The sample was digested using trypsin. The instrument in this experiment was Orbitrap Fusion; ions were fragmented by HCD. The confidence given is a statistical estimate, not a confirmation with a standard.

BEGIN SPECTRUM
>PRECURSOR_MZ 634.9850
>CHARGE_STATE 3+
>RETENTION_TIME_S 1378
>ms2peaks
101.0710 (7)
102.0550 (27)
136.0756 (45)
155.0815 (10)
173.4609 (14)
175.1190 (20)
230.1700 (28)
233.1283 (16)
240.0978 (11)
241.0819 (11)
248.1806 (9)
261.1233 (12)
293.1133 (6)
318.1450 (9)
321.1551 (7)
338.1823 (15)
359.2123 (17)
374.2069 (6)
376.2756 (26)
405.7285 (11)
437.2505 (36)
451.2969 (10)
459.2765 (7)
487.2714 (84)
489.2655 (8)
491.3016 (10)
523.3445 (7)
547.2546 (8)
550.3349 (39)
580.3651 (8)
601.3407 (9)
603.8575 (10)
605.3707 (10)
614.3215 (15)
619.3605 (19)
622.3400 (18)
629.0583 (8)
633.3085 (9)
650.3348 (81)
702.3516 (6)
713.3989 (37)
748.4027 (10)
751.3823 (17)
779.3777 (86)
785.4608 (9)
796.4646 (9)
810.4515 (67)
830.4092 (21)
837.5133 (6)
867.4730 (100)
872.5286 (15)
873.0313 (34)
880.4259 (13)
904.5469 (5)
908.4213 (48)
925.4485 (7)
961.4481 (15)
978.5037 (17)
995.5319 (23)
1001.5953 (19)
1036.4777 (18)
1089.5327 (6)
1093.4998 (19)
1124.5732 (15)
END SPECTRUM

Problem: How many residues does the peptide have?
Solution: It has 13 residues.

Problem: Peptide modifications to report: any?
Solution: Yes. Reportable: a TMT 6/10/11-plex tag on the N-terminus.

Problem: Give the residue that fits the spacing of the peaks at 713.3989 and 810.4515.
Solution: A gap of 97.0526 fits proline (P), residue mass 97.0528.

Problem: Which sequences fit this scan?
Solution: (+229.16)-EQYEEQGPYIVYR
Reliability: 99%
Other possibilities: none

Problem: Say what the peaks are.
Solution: [(175.1190, "y1"), (338.1823, "y2"), (437.2505, "y3"), (550.3349, "y4"), (713.3989, "y5"), (810.4515, "y6"), (405.7285, "y6(2+)"), (867.4730, "y7"), (995.5319, "y8"), (1124.5732, "y9"), (359.2123, "b1"), (487.2714, "b2"), (650.3348, "b3"), (779.3777, "b4"), (908.4213, "b5"), (1036.4777, "b6"), (1093.4998, "b7"), (321.1551, "y2-NH3"), (978.5037, "y8-NH3"), (633.3085, "b3-NH3"), (459.2765, "a2"), (622.3400, "a3"), (751.3823, "a4"), (880.4259, "a5"), (155.0815, "int(GP)"), (233.1283, "int(PY-CO)"), (261.1233, "int(PY)"), (293.1133, "int(YE)"), (318.1450, "int(GPY)"), (374.2069, "int(PYI)"), (101.0710, "Imm-Q"), (102.0550, "Imm-E"), (136.0756, "Imm-Y"), (230.1700, "whole tag")]

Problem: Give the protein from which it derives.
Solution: Actin-like protein 9 (ACTL9, Q8TC94), residues 401 to 413.

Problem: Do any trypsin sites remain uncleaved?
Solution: None present.